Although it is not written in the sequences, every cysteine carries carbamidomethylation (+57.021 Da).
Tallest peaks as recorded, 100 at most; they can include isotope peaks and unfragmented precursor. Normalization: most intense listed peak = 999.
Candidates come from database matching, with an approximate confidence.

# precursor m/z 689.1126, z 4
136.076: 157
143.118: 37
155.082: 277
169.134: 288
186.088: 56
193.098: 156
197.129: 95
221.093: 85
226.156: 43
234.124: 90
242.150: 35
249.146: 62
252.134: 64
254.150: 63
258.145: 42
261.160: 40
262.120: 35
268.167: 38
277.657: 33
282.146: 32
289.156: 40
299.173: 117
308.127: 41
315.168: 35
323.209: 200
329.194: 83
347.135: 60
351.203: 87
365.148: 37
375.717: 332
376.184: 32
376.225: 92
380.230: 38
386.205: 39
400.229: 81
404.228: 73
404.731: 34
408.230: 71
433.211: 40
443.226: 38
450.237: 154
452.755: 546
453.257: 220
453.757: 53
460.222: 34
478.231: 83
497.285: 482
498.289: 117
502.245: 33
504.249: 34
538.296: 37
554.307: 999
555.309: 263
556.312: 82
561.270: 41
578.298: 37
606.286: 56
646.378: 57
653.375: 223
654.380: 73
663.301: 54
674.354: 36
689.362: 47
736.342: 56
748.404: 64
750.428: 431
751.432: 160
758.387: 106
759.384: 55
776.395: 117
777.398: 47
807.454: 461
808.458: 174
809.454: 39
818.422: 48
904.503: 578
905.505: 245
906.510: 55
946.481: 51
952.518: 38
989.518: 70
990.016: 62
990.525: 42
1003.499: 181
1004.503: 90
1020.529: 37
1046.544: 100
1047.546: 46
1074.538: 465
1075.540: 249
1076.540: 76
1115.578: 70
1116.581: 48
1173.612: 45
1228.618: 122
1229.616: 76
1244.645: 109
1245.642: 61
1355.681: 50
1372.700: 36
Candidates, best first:
  GYSGLQGLPGLAGLHGDQGAPGPVGPAGPR 99%
Mods: none; Chemical formula: C121H189N37O37; Monoisotopic mass: 2752.4045 Da; Precursor mass error: +6.1 ppm; Bonds covered: 14 of 29; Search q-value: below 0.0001; Protein's organism: Mus musculus; Neutral mass: 2752.421 Da
Peak assignments:
554.307 → y6
904.503 → y10
452.755 → y10^2
497.285 → y5
807.454 → y9
750.428 → y8
375.717 → y8^2
169.134 → internal-PV-CO
155.082 → internal-PG
555.309 → y6 M+1
905.505 → y10 M+1
653.375 → y7
453.257 → y10^2 M+1
808.458 → y9 M+1
751.432 → y8 M+1
136.076 → Imm-Y
193.098 → a2
450.237 → a5
498.289 → y5 M+1
776.395 → b8
299.173 → internal-GLQ
758.387 → b8-H2O
197.129 → internal-PV
351.203 → internal-PGPV
221.093 → b2
329.194 → y3
478.231 → b5
556.312 → y6 M+2
400.229 → y4
404.228 → y9^2
654.380 → y7 M+1
989.518 → y22^2
252.134 → internal-PGP
748.404 → a8
254.150 → internal-GPV
990.016 → y22^2 M+1
249.146 → y5^2
347.135 → b4-H2O
186.088 → internal-QG
606.286 → b6
906.510 → y10 M+2
759.384 → b8-H2O M+1
453.757 → y10^2 M+2
777.398 → b8 M+1
258.145 → internal-SGL
990.525 → y22^2 M+2
308.127 → b3
386.205 → internal-SGLQ
809.454 → y9 M+2
268.167 → internal-GLP
578.298 → a6
365.148 → b4
242.150 → internal-LQ
460.222 → b5-H2O
404.731 → y9^2 M+1
277.657 → y6^2

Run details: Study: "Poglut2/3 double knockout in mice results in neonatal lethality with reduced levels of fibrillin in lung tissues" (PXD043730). The sample under study is from Mus musculus. For digestion, trypsin was used. Peptides were fragmented with HCD and the spectra were recorded on Q Exactive.